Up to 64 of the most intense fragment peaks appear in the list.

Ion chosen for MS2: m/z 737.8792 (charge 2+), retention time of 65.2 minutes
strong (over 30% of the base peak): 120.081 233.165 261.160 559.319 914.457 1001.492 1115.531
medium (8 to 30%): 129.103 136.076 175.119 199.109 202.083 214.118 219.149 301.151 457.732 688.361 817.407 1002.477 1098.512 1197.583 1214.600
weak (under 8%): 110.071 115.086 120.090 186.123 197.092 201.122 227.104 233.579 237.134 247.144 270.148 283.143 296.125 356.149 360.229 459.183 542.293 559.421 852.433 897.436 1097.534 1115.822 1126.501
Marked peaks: 175.12 y1; 559.32 y5; 688.36 y6; 817.41 y7; 914.46 y8; 457.73 y8²⁺; 1001.49 y9; 1115.53 y10; 1214.60 y11; 261.16 b2; 360.23 b3; 542.29 y5-NH3; 897.44 y8-NH3; 1098.51 y10-NH3; 1197.58 y11-NH3; 233.17 a2; 186.12 int(VN-CO); 199.11 int(PE-CO); 201.12 int(SL); 202.08 int(NS); 214.12 int(VN); 219.15 int(FV-CO); 227.10 int(PE); 247.14 int(FV); 301.15 int(VNS); 120.08 imm F
Rank 1: LFVNSPEEPSLSR - 0.99
Monoisotopic mass: 1473.7464 Da; Precursor error: -1.7 ppm; Explained intensity: 87%; Bonds covered: 8 of 12; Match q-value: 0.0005; Taxon: Homo sapiens; Observed mass: 1473.744 Da; Cleavage: one end was not made by the enzyme

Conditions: The biological source of the sample is Homo sapiens. Recorded for this sample: material: urine; method: Orbitrap Exploris 480, FAIMS 3 compensation voltages, 180 min gradient. Enzyme used for proteolysis: trypsin. Method used for fragmentation: HCD.